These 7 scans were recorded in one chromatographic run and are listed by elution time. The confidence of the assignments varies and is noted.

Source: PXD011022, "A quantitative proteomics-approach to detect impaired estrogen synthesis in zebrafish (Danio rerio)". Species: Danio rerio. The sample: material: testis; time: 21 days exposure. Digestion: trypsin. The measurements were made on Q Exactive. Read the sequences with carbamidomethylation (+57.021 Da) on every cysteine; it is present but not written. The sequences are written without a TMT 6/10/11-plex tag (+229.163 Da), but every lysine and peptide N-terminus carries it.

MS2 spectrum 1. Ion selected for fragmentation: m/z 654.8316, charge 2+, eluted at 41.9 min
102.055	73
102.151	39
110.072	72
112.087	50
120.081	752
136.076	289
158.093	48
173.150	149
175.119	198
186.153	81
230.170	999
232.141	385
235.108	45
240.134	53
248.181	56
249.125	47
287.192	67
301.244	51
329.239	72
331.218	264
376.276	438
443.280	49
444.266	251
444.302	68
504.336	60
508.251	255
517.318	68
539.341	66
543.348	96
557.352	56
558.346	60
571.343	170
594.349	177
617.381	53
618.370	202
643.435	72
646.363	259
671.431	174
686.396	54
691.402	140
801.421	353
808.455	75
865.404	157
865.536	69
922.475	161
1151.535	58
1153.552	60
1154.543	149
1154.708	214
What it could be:
1) VDLEDFEGR (prob. 0.99)
Ion assignments: tag ion = 230.170 | F immonium = 120.081 | y2 = 232.141 | b5 = 801.421 | y4 = 508.251 | b2 = 444.266 | y1 = 175.119 | y7 = 865.404 | E immonium = 102.055 | b1 = 329.239 | b3-H2O = 539.341 | b3 = 557.352 | b4 = 686.396 | a1 = 301.244 | R-NH3 immonium = 112.087 | y1-NH3 = 158.093

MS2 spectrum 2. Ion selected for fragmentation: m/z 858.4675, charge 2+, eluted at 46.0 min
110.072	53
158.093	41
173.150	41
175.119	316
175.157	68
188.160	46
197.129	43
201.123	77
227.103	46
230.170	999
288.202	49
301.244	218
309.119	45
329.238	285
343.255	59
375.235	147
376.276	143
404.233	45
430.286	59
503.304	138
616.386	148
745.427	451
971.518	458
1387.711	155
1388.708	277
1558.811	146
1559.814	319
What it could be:
1) VSSLEPELQESIR (prob. 0.99)
Ion assignments: tag ion = 230.170 | b7 = 971.518 | b5 = 745.427 | y1 = 175.119 | b1 = 329.238 | a1 = 301.244 | y12 = 1387.711 | b4 = 616.386 | y3 = 375.235 | b3 = 503.304 | SL internal = 201.123 | y2 = 288.202 | EP internal = 227.103 | y1-NH3 = 158.093

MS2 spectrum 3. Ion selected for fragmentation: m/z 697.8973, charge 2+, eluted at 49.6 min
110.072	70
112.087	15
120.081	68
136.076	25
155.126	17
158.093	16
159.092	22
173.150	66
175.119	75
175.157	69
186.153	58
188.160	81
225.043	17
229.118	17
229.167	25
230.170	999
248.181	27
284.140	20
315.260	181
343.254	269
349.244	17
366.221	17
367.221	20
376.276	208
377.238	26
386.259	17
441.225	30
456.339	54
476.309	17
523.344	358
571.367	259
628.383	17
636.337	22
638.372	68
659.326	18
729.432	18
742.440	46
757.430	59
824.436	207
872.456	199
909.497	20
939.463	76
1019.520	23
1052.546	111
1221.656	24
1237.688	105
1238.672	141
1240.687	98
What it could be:
1) LLDGEDFK (prob. 0.99)
Ion assignments: tag ion = 230.170 | y2 = 523.344 | b1 = 343.254 | b3 = 571.367 | y1 = 376.276 | y5 = 824.436 | b6 = 872.456 | a1 = 315.260 | y7 = 1052.546 | y6 = 939.463 | F immonium = 120.081 | y3 = 638.372 | b5 = 757.430 | b2 = 456.339 | b7 = 1019.520 | a5 = 729.432 | b4 = 628.383 | LD internal = 229.118

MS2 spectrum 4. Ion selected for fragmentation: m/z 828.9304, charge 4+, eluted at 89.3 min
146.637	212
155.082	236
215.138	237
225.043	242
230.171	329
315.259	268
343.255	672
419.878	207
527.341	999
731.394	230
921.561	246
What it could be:
1) LPSPPVTPGMECSGVIEAVGEEVTDRK (prob. 0.60)
Ion assignments: b3 = 527.341 | b1 = 343.255 | tag ion = 230.171 | a1 = 315.259 | b7 = 921.561 | PG internal = 155.082 | y11++ = 731.394

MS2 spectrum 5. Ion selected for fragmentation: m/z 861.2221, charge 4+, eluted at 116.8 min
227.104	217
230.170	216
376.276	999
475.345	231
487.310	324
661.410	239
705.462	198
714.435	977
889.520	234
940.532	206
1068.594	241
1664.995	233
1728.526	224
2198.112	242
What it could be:
1) GISLNPEQWNQLKEQISEIDDAVK (prob. 0.90)
Ion assignments: y1 = 376.276 | b5 = 714.435 | b3 = 487.310 | b8 = 1068.594 | y4 = 661.410 | y6 = 889.520 | y2 = 475.345 | PE internal = 227.104 | tag ion = 230.170 | b7 = 940.532

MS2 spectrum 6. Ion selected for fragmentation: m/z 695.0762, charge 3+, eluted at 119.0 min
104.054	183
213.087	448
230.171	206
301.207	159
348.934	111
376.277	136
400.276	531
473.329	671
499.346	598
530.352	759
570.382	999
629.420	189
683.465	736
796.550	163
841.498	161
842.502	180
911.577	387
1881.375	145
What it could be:
1) AVVALLDMSLPDVGPK (prob. 0.99)
Ion assignments: b4 = 570.382 | y3 = 530.352 | b5 = 683.465 | y2 = 473.329 | b3 = 499.346 | b2 = 400.276 | PD internal = 213.087 | b7 = 911.577 | tag ion = 230.171 | y4 = 629.420 | M immonium = 104.054 | b6 = 796.550 | y6 = 841.498 | b1 = 301.207 | y1 = 376.277

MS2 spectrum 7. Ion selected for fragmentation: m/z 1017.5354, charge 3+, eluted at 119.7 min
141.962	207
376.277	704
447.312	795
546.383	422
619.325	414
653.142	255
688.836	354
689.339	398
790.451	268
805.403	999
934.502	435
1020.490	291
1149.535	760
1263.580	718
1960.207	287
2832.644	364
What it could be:
1) SQSSWGTGENILTLLVNSSGEDVAK (prob. 0.90)
Ion assignments: b5 = 805.403 | y2 = 447.312 | b9 = 1149.535 | b10 = 1263.580 | y1 = 376.277 | y7 = 934.502 | y3 = 546.383 | b4 = 619.325 | b8 = 1020.490 | y5 = 790.451